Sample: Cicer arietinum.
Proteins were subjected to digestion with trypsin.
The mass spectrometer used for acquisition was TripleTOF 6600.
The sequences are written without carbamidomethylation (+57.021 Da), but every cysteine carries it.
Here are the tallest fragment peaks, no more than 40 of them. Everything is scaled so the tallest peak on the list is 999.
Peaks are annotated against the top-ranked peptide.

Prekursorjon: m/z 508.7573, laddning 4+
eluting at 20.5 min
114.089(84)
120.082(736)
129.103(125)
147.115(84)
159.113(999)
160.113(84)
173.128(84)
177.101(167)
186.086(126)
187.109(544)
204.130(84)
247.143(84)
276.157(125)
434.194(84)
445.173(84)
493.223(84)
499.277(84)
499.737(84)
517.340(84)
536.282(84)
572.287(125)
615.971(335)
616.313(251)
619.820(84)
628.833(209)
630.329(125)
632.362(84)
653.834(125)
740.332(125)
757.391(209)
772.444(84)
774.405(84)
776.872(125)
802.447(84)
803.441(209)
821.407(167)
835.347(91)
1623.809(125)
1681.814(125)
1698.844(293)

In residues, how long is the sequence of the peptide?
The peptide is 18 residues long.

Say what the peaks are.
y1 at 147.115, y2 at 276.157, y4 at 517.340, y5 at 632.362, y11^2 at 628.833, y13^2 at 757.391, y14^2 at 821.407, y15 at 1698.844, y16^3 at 615.971, b2 at 187.109, b10^2 at 572.287, y1-H2O at 129.103, y11-H2O^2 at 619.820, y14-H2O at 1623.809, y15-NH3 at 1681.814, a2 at 159.113, GQ internal at 186.086, VF internal at 247.143, Imm-F at 120.082

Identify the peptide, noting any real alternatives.
SVFGQEQNRPDAADKLEK
Posterior probability: 0.99